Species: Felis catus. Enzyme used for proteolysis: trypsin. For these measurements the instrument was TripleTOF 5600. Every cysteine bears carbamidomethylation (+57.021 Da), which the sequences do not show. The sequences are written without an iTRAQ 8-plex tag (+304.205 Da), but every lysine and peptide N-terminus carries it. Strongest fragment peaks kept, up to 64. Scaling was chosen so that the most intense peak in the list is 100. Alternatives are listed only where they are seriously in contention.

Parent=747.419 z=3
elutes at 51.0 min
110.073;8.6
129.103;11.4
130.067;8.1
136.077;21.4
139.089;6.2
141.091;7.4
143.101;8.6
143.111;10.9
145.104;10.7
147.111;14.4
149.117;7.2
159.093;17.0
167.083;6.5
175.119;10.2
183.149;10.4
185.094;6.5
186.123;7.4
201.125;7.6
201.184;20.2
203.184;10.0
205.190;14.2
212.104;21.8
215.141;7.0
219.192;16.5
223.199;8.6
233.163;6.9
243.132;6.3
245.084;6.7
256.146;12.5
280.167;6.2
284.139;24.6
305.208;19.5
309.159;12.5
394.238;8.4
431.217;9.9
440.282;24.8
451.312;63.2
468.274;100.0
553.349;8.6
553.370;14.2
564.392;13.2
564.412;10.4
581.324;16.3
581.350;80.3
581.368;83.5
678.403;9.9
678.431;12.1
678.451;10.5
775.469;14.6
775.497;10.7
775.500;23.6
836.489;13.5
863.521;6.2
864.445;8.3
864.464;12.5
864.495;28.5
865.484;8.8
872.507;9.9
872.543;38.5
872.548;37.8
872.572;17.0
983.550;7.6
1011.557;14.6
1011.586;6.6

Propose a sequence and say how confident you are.
YLPWFLEDPPNIK [0.99]

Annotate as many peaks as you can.
- Y immonium, 136.077
- W immonium, 159.093
- int. PN, 212.104
- int. LE-CO, 215.141
- int. LE, 243.132
- int. PW-CO, 256.146
- int. PW, 284.139
- a1, 440.282
- y1, 451.312
- b1, 468.274
- a2, 553.370
- y2, 564.412
- b2, 581.368
- b3, 678.403
- y3, 678.451
- y4, 775.497
- b4, 864.495
- y5, 872.548
- b5, 1011.557

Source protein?
SSD domain-containing protein (NPC1L1, A0ABI7XM03), residues 1161 to 1173.